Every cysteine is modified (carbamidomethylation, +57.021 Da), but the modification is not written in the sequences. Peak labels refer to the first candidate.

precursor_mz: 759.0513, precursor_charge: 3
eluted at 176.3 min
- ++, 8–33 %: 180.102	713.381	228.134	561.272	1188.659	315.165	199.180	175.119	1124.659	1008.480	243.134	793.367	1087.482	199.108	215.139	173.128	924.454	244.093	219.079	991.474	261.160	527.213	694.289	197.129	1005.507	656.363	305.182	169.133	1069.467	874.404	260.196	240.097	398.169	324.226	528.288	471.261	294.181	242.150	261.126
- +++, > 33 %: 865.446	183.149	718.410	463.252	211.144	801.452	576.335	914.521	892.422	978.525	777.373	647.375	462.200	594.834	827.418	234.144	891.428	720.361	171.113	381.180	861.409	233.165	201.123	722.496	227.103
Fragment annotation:
ion	m/z
y2	234.144
y3	305.182
y5	463.252
y6	576.335
y7	647.375
y8	718.410
y9	865.446
y10	978.525
y12	1188.659
y12 2+	594.834
b3	315.165
b4	462.200
b5	561.272
b9	1087.482
b7-H2O	793.367
b9-H2O	1069.467
internal-AIG	242.150
internal-PLI	324.226
internal-SYF	398.169
internal-PLIM[+15.9949]	471.261
internal-SYFE	527.213
Candidate: VSQM[+15.9949]VSYFEPLIM[+15.9949]AAIGTASK, very strong, 99%
Mods: oxidation on M4 and oxidation on M13
Mass error: +2.0 ppm
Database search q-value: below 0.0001
Protein: Talin-1 isoform X1 (tln1, A0A8M2B1K5)
Location: 1749-1769
Organism: Danio rerio
Measured neutral mass: 2274.132 Da

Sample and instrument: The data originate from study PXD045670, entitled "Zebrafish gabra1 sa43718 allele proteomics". The sample was obtained from Danio rerio. Experimental condition: material: whole brain homogenate. Proteins were subjected to digestion with trypsin. Source instrument: Q Exactive.